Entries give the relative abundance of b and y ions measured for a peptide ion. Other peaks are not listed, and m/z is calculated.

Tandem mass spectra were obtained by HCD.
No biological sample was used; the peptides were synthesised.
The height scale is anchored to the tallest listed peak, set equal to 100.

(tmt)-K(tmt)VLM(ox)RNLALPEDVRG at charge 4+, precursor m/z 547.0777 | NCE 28
331.2088|100% "y3"
336.6692|11% "y6++"
467.6319|5% "b8+++"
505.3266|18% "b9+++"
619.0341|76% "b12+++"
672.3311|8% "y6"
700.9442|3% "b8++"
757.4863|5% "b9++"

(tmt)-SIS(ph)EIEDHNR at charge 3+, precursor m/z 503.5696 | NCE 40
175.1190|46% "y1"
213.6140|22% "y3++"
271.1275|12% "y4++"
289.1619|29% "y2"
317.2022|32% "b1"
335.6488|3% "y5++"
392.1908|4% "y6++"
426.2208|100% "y3"
430.2863|23% "b2"
541.2477|47% "y4"
670.2903|55% "y5"
783.3744|8% "y6"

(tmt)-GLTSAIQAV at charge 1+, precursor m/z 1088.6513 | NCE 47
118.0863|2% "y1"
287.1917|100% "b1"
400.2757|62% "b2"
501.3234|62% "b3"
588.3555|58% "b4"
659.3926|13% "b5"
772.4766|1% "b6"

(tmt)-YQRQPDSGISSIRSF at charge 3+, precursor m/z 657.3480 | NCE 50
166.0863|44% "y1"
253.1183|21% "y2"
339.2003|41% "b3++"
393.2336|100% "b1"
403.2296|10% "b4++"
409.2194|18% "y3"
451.7559|4% "b5++"
509.2694|50% "b6++"
521.2921|66% "b2"
522.3035|25% "y4"
552.7854|9% "b7++"
581.2961|46% "b8++"
609.3355|8% "y5"
637.8382|7% "b9++"
677.3932|25% "b3"
681.3542|9% "b10++"
696.3675|20% "y6"
724.8702|3% "b11++"
725.3759|3% "y13++"
805.4518|3% "b4"
809.4516|4% "y7"
866.4730|7% "y8"
953.5051|24% "y9"
1017.5315|5% "b6"
1068.5320|3% "y10"
1161.5850|6% "b8"
1165.5848|9% "y11"

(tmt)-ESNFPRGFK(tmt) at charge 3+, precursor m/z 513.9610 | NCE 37
262.1757|1% "y2++"
359.2128|21% "b1"
368.7370|1% "y4++"
376.2757|31% "y1"
417.2634|17% "y5++"
446.2448|19% "b2"
480.7587|20% "b6++"
490.7976|11% "y6++"
509.2694|5% "b7++"
523.3442|18% "y2"
547.8190|4% "y7++"
560.2878|100% "b3"
580.3656|70% "y3"
582.8036|5% "b8++"
591.3351|42% "y8++"
707.3562|46% "b4"
804.4089|2% "b5"
833.5195|2% "y5"

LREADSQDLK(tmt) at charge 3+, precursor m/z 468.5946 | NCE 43
270.1924|7% "b2"
293.1532|2% "b5++"
336.6692|3% "b6++"
376.2757|100% "y1"
399.2350|10% "b3"
470.2722|10% "b4"
489.3598|36% "y2"
585.2991|48% "b5"
604.3867|19% "y3"
672.3311|8% "b6"
800.3897|3% "b7"
915.4166|8% "b8"

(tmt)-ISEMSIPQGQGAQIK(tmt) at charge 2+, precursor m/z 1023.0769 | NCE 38
343.2543|37% "b1"
376.2757|60% "y1"
430.2863|19% "b2"
489.3598|28% "y2"
559.3289|47% "b3"
578.3378|4% "y9++"
617.4184|18% "y3"
688.4555|8% "y4"
690.3694|44% "b4"
745.4769|20% "y5"
777.4014|100% "b5"
890.4855|32% "b6"
930.5570|17% "y7"
987.5382|1% "b7"
1058.6156|3% "y8"
1115.5968|2% "b8"
1155.6683|50% "y9"
1268.7524|3% "y10"
1355.7844|2% "y11"
1702.8995|1% "y14"

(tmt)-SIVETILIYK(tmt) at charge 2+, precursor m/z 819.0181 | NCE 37
317.2022|69% "b1"
376.2757|65% "y1"
430.2863|76% "b2"
529.3547|55% "b3"
539.3391|100% "y2"
652.4232|58% "y3"
658.3973|67% "b4"
759.4450|78% "b5"
765.5072|60% "y4"
872.5291|70% "b6"
878.5912|23% "y5"
979.6389|31% "y6"
985.6131|85% "b7"
1098.6971|34% "b8"
1108.6815|27% "y7"
1207.7500|24% "y8"
1261.7605|7% "b9"
1320.8340|8% "y9"

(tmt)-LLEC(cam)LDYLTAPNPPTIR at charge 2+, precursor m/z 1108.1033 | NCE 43
175.1190|35% "y1"
288.2030|7% "y2"
343.2543|100% "b1"
456.3383|48% "b2"
486.3035|8% "y4"
583.3562|54% "y5"
585.3809|46% "b3"
697.3992|5% "y6"
745.4116|32% "b4"
794.4519|24% "y7"
858.4957|9% "b5"
865.4890|14% "y8"
966.5367|8% "y9"
973.5226|69% "b6"
1079.6207|5% "y10"
1136.5859|18% "b7"
1242.6841|34% "y11"
1249.6699|6% "b8"
1350.7177|5% "b9"
1357.7111|6% "y12"

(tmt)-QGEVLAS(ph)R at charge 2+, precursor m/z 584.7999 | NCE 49
175.1190|26% "y1"
358.2288|21% "b1"
415.2502|18% "b2"
544.2928|100% "b3"
643.3613|32% "b4"
756.4453|6% "b5"
827.4824|1% "b6"

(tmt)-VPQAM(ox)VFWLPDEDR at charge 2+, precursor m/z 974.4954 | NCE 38
175.1190|35% "y1"
290.1459|18% "y2"
329.2386|100% "b1"
419.1885|34% "y3"
426.2914|2% "b2"
534.2155|2% "y4"
554.3500|6% "b3"
625.3871|6% "b4"
631.2682|19% "y5"
744.3522|7% "y6"
772.4225|2% "b5"
871.4909|1% "b6"
930.4316|7% "y7"
1077.5000|7% "y8"
1176.5684|4% "y9"
1619.7522|1% "y13"